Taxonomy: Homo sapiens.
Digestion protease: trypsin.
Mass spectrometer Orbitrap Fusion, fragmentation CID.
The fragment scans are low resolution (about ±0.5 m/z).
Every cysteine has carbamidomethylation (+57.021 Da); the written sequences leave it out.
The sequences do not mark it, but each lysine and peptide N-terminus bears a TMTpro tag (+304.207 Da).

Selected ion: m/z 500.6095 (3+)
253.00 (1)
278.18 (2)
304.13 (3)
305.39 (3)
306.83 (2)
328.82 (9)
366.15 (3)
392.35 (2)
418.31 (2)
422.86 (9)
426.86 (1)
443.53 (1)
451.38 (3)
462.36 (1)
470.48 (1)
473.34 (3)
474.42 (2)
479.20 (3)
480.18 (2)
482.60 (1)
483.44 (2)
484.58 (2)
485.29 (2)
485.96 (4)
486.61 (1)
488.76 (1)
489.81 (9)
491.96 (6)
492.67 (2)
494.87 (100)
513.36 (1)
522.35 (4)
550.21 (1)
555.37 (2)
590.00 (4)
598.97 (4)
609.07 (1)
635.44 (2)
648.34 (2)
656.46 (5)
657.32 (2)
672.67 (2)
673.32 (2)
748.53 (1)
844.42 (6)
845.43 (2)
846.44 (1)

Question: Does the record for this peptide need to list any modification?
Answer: No, none to report.

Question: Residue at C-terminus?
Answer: Residue: arginine (R).

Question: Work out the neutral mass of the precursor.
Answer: Neutral mass = 3 × (m/z − 1.00728) = 1498.807 Da.

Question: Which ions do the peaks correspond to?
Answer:
* 304.13 = y2
* 648.34 = y5
* 844.42 = y7
* 422.86 = y7^2
* 473.34 = y8^2
* 278.18 = b2^2
* 656.46 = b3
* 328.82 = b3^2
* 598.97 = b8^2
* 494.87 = parent-H2O^3
* 657.32 = b3 isotope
* 845.43 = y7 isotope

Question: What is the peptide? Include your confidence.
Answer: IHTPVSQEER [0.95]

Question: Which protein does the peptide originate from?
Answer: A-kinase anchor protein 9 (AKAP9, Q99996), residues 793 to 802.